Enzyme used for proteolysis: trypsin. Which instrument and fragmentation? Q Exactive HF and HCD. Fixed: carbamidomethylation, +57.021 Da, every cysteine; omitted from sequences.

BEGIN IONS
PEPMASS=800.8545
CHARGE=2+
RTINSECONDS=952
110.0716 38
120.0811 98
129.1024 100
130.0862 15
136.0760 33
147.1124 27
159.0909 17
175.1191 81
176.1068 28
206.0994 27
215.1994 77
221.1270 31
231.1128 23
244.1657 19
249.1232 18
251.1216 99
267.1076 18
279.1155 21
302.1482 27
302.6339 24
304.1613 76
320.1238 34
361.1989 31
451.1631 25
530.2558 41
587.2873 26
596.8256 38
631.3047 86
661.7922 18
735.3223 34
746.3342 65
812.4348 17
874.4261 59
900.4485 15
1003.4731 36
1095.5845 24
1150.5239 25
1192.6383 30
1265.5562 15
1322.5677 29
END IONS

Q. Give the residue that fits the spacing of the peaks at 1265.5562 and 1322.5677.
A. They sit 57.0115 apart, and that matches glycine (G) (residue mass 57.0215).

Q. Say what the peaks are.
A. {"175.12": "y1 +R", "304.16": "y2 +E", "530.26": "y4 +PE", "631.30": "y5 +T", "746.33": "y6 +D", "874.43": "y7 +K", "1003.47": "y8 +Q[Deamidated]", "1150.52": "y9 +F", "1265.56": "y10 +D", "1322.57": "y11 +G", "661.79": "y11++", "735.32": "y12++ +F", "279.12": "b2 +MF", "451.16": "b4 +GD", "251.12": "a2", "320.12": "internal FGD", "120.08": "imm(F)"}

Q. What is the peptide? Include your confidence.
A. MFGDFQ[Deamidated]KDTPEER (near certain)

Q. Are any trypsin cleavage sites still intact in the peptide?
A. Number missed: 1, directly after K7.